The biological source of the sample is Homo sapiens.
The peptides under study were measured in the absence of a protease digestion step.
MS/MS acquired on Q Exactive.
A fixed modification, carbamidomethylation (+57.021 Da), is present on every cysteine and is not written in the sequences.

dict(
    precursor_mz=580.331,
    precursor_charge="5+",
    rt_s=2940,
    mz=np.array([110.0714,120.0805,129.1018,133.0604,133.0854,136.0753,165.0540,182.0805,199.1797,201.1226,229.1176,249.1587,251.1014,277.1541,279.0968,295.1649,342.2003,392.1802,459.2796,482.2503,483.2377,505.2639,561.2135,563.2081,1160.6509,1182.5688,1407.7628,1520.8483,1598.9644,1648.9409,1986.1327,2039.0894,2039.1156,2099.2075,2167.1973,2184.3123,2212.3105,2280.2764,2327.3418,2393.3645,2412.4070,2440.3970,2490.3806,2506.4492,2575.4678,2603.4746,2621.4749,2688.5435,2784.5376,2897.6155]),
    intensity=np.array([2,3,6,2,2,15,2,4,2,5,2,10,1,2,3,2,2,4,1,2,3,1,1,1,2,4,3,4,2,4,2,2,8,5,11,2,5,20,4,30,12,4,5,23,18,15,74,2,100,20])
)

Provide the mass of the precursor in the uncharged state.
In daltons, 2896.619, from (m/z − 1.00728) × 5.

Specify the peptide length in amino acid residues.
24 residues long.

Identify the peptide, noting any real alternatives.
{"LYDIILKNFEKLKKPRGETKGMIY": "99%"}

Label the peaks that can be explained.
120.08 Imm-F, 136.08 Imm-Y, 182.08 y1, 201.12 internal-DI-28, 229.12 internal-DI, 249.16 a2, 251.10 internal-YD-28, 277.15 b2, 279.10 internal-YD, 295.16 y2, 342.20 internal-DII, 392.18 b3, 505.26 b4, 1407.76 y12, 1520.85 y13, 1648.94 y14, 2039.12 y17, 2167.20 y18, 2280.28 y19, 2393.36 y20, 2506.45 y21, 2575.47 a22, 2603.47 b22, 2621.47 y22, 2784.54 y23, 2897.62 parent